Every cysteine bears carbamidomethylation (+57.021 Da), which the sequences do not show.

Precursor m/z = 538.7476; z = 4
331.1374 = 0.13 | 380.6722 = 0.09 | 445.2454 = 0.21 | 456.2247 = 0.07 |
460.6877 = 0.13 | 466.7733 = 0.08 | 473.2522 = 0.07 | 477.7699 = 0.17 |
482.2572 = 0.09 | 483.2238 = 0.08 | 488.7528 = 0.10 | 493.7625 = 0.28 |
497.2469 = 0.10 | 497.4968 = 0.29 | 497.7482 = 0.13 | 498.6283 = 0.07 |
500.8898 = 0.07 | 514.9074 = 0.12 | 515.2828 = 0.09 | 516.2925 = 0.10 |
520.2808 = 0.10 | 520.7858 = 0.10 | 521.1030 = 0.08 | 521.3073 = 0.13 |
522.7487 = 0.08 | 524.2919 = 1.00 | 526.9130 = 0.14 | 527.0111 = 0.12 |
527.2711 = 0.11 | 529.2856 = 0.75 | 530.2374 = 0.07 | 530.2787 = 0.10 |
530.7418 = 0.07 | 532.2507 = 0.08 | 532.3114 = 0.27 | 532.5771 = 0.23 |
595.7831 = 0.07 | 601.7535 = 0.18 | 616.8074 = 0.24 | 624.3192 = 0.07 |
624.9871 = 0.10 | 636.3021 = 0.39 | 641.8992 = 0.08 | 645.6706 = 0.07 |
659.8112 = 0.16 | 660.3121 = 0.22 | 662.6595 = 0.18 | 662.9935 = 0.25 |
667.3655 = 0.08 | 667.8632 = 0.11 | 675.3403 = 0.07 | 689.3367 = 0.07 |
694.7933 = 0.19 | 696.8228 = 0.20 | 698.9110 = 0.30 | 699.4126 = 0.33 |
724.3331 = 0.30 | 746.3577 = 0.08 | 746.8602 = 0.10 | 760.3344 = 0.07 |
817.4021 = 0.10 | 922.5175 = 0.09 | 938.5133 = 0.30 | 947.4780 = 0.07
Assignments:
* 636.3021 = y6
* 616.8074 = y11++
* 696.8228 = y12++ +C
* 746.3577 = y13++ +V
* 331.1374 = b6++
* 760.3344 = b7 +V
* 380.6722 = b7++
* 460.6877 = b8++ +C
* 601.7535 = b11++ +PAN
* 694.7933 = b12++ +W
* 522.7487 = precursor-CH4SO++++
* 746.8602 = y13++ 13C
First choice: HAEHGEVCPANWKPGSKTM[Oxidation] (probable, 85%) / HAEHGEVCPANWKP[Oxidation]GSKTM (unlikely, 5%)
Positional isomers that this scan does not fully resolve.
PTMs: oxidation on M19 | Calculated mass: 2150.9626 Da | Mass error: -0.6 ppm | Intensity explained: 18% | Backbone bonds with an ion: 6 of 18 | Organism: Chlamydomonas reinhardtii | Measured neutral mass: 2150.961 Da | Peptide ends: one end was not made by the enzyme | Order not shown by the fragments: H1-E6, P9-N11, P14-M19

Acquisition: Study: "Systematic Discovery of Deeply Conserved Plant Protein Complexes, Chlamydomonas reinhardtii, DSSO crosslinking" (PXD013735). The sample comes from Chlamydomonas reinhardtii. Experimental condition: run type: fraction series; strain: UTEX 90; material: whole-cell native extract; treatment: DSSO crosslinking (0.5 mM, 1 hour); extract: size exclusion chromatography fraction of native extract; fraction: SEC fraction 16. enzyme=chymotrypsin. Run on Orbitrap Fusion Lumos, fragmented with CID.